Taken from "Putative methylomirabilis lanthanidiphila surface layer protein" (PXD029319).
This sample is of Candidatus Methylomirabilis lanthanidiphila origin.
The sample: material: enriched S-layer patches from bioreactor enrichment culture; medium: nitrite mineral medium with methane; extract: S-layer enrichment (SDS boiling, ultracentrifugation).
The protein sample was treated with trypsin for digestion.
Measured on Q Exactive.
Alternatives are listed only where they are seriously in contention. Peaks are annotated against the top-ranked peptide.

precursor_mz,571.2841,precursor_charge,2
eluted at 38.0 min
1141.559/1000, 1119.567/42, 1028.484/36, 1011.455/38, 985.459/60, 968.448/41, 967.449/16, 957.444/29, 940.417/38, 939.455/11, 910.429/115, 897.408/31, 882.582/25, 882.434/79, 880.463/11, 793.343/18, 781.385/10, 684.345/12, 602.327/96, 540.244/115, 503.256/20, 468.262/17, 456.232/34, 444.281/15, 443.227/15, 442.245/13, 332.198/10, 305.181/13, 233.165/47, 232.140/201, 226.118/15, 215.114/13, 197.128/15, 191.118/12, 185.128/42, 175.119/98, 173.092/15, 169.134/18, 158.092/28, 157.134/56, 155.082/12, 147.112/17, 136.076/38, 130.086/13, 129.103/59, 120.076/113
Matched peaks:
175.119	y1 +R
232.140	y2 +G
503.256	y5 +AAE
602.327	y6 +V
957.444	y9 +FAD(+21.98)
1028.484	y10 +A
185.128	b2 +IA
332.198	b3 +F
540.244	b5 +AD(+21.98)
781.385	b8 +VAA
910.429	b9 +E
967.449	b10 +G
158.092	y1-NH3
215.114	y2-NH3
793.343	y8-NH3
940.417	y9-NH3
1011.455	y10-NH3
157.134	a2
882.434	a9
939.455	a10
1141.559	precursor
Possible sequences:
1. IAFADVAAEGR and a sodium ion in place of a proton (+21.982 Da), position not fixed by the fragments: 0.90
Taxon: Candidatus Methylomirabilis